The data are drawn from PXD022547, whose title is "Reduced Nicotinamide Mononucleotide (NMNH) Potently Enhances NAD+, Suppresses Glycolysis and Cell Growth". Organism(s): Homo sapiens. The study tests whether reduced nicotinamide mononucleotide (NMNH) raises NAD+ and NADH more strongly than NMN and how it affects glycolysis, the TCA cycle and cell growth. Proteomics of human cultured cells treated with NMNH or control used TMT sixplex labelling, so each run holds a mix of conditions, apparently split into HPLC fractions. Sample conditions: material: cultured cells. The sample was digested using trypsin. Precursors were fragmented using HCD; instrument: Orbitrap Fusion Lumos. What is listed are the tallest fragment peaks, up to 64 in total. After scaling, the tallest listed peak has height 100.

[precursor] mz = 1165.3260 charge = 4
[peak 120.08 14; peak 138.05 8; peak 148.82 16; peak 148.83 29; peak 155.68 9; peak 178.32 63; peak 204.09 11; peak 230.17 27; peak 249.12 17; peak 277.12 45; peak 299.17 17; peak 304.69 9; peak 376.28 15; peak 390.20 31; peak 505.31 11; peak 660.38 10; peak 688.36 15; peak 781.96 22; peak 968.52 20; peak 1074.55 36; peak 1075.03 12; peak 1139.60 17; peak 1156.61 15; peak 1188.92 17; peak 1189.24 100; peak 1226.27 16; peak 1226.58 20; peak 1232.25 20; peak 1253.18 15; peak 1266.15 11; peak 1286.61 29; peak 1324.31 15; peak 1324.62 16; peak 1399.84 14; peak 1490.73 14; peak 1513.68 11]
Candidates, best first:
- FEIINAIYEPTEEEC[Carbamidomethyl]EWK[TMT6plex]PDEEDEISEELK[TMT6plex]EK[TMT6plex]	strong
Modifications: carbamidomethylation on C15, a TMT 6/10/11-plex tag on K18, a TMT 6/10/11-plex tag on K30 and a TMT 6/10/11-plex tag on K32 | Formula: C198[13C]12H320N41[15N]3O72S | Backbone bonds with an ion: 12 of 31 | Measured neutral mass: 4657.275 Da | Order not shown by the fragments: F1-E2, I4-A6, P10-W17, P19-D20, E21-D23, E24-K30
Assigned peaks:
Imm-F	120.08
intact tag	230.17
a2	249.12
b2	277.12
INA internal	299.17
y1	376.28
b3	390.20
y2	505.31
b6	688.36
y9²⁺	781.96
y12²⁺	968.52
y14²⁺	1074.55
y23³⁺	1189.24
y24³⁺	1232.25
y15²⁺	1253.18
y25³⁺	1286.61
y26³⁺	1324.31